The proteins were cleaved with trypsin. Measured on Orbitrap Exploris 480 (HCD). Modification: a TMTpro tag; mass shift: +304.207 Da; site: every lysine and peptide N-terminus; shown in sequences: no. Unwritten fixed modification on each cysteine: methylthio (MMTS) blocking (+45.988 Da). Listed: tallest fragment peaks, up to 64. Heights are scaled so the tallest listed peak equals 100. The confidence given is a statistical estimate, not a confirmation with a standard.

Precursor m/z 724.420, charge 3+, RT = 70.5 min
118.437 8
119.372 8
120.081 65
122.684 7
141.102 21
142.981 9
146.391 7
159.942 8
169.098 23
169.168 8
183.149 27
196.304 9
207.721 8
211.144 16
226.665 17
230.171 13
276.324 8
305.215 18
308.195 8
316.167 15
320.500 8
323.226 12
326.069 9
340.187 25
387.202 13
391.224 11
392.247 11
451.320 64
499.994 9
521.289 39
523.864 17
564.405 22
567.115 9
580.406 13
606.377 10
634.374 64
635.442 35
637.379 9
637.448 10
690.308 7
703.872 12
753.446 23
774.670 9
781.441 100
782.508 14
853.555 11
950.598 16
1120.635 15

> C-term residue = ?
Residue: lysine (K).

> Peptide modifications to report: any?
None to report.

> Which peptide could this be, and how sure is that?
SEIFPLETPAFAIK 0.99

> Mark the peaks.
b(4)	781.441
imm(F)	120.081
b(3)	634.374
y(1)	451.320
b(2)	521.289
y(3)	635.442
internal-PL-28	183.149
internal-PLE	340.187
internal-PA	169.098
a(4)	753.446
y(2)	564.405
internal-PA-28	141.102
tag ion	305.215
y(6)	950.598
internal-PL	211.144
internal-PAF	316.167
y(4)	782.508
internal-PAFA	387.202
y(5)	853.555
b(1)	392.247
a(3)	606.377

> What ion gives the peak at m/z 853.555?
The peak at m/z 853.555 is y(5): the last 5 residues (AFAIK), charge 1+.

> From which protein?
GMP synthase [glutamine-hydrolyzing] (GMPS, P49915), residues 52 to 65.

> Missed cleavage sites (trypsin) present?
Missed cleavages: none.

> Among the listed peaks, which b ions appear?
b1, b2, b3 and b4.